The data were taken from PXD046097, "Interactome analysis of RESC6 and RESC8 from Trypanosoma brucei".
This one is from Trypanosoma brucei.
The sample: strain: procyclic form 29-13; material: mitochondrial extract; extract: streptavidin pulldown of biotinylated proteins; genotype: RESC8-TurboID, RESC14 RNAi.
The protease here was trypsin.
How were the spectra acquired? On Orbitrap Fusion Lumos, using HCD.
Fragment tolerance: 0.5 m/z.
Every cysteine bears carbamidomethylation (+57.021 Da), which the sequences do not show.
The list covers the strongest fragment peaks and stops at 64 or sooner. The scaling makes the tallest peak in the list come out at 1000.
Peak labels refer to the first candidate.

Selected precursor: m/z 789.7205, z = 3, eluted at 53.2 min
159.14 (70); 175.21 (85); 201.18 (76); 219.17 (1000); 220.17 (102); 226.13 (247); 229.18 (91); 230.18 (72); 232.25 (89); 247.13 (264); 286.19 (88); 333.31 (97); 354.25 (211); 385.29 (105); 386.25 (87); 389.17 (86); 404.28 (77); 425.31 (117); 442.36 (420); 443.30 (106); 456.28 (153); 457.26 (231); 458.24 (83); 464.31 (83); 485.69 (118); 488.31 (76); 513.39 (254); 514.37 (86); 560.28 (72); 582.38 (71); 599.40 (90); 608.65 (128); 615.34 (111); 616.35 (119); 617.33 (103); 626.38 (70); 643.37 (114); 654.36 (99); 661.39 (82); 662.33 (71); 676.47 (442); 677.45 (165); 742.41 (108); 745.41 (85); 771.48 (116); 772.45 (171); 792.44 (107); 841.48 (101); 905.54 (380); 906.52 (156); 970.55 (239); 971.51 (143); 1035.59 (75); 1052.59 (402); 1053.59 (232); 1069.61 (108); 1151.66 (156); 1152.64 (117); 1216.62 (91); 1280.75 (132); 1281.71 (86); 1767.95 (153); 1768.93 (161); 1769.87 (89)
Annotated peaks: y1 (175.21), a2 (219.17), b2-18 (229.18), y2 (232.25), b2 (247.13), y4-17 (425.31), y4 (442.36), y4 iso1 (443.30), y5 (513.39), y5 iso1 (514.37), b5-18 (582.38), y6 (676.47), y6 iso1 (677.45), y8 (905.54), y8 iso1 (906.52), b8-18 (970.55), y9-17 (1035.59), y9 (1052.59), y9 iso1 (1053.59), b9-18 (1069.61), y10 (1151.66), y10 iso1 (1152.64), b10 (1216.62), y11 (1280.75), y11 iso1 (1281.71), y15 (1767.95), y15 iso1 (1768.93)
Best hit: M(+15.99)VPQKPMCVEVFNDYAPLGR [firm]
Modifications: oxidation on M1 | Explained intensity: 58% | Cleavages seen: 11 of 19 | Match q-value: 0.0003 | Neutral mass: 2366.140 Da | Residues the ladder does not order: M1-V2, P3-K5, P6-V9, N13-D14, P17-L18